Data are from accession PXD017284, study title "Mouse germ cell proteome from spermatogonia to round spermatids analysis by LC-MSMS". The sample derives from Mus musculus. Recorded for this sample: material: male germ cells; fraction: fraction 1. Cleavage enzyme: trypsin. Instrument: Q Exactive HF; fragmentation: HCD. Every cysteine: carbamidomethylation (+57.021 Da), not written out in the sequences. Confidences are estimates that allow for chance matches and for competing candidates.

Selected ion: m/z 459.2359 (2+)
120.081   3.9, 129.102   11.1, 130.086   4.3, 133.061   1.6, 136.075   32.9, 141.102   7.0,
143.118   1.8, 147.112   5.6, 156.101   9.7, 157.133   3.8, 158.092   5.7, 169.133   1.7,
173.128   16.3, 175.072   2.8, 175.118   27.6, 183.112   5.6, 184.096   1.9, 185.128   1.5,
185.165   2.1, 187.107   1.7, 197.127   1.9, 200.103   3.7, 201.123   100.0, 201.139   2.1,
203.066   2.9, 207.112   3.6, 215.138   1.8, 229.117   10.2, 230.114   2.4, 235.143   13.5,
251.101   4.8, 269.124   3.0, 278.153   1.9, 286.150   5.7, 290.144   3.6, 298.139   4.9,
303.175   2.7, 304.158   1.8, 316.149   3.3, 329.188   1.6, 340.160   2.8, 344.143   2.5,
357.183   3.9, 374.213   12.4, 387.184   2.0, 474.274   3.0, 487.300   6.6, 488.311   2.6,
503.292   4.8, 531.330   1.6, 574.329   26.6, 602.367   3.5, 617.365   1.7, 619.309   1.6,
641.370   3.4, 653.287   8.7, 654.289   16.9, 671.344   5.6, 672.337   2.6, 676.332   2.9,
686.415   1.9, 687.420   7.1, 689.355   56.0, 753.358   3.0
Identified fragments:
m/z 175.118: y1
m/z 303.175: y2
m/z 374.213: y3
m/z 487.300: y4
m/z 574.329: y5
m/z 689.355: y6
m/z 229.117: b2
m/z 344.143: b3
m/z 158.092: y1-NH3
m/z 286.150: y2-NH3
m/z 357.183: y3-NH3
m/z 671.344: y6-H2O
m/z 201.123: a2
m/z 316.149: a3
m/z 157.133: internal LA-CO
m/z 175.072: internal DS-CO
m/z 185.128: internal LA
m/z 200.103: internal AQ
m/z 203.066: internal DS
m/z 387.184: internal DSLA
Best candidate: DIDSLAQR, almost certain, 99%
Mods: none
Chemical formula: C37H64N12O15
Calculated monoisotopic mass: 916.4614 Da
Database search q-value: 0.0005
Protein match: Protein ERGIC-53 (Lman1, Q9D0F3)
Neutral mass: 916.457 Da